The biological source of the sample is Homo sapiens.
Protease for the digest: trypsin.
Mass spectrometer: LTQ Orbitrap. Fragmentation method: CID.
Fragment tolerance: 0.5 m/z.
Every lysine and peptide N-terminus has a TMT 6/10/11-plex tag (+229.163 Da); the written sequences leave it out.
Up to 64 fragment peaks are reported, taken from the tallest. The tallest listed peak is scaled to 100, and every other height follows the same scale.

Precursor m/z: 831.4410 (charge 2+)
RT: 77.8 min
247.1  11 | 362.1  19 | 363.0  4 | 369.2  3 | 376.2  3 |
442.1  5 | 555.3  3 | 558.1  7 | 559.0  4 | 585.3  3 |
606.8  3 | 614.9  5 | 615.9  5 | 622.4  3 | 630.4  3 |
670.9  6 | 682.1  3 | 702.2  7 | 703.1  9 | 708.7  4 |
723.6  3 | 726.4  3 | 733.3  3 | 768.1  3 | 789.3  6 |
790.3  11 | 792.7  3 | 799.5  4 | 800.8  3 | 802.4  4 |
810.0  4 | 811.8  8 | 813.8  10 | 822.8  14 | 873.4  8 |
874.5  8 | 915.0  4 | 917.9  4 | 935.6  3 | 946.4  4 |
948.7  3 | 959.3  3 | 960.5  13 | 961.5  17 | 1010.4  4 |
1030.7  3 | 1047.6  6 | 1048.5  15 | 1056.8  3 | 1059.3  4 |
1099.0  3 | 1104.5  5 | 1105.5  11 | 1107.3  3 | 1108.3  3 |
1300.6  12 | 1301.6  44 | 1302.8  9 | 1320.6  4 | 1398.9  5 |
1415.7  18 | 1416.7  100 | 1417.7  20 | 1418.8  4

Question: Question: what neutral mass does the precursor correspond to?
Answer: It is 1660.867 Da, since (m/z − 1.00728) × 2 gives that value.

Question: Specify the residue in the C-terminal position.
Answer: Methionine, M.

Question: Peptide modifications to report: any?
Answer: None.

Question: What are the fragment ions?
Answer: 247.1 [y2] | 362.1 [y3] | 363.0 [y3 isotope] | 442.1 [b2] | 555.3 [b3] | 558.1 [y5] | 702.2 [y7] | 726.4 [b5] | 789.3 [y8] | 873.4 [b6] | 960.5 [b7] | 1047.6 [b8] | 1104.5 [b9] | 1300.6 [b11] | 1415.7 [b12]

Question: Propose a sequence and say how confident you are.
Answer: IVLGNFSSGPVDPM
Match confidence: almost certain, 99%

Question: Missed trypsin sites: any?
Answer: There are none.

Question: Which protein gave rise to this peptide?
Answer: Maspardin (SPG21, Q9NZD8), residues 163 to 176.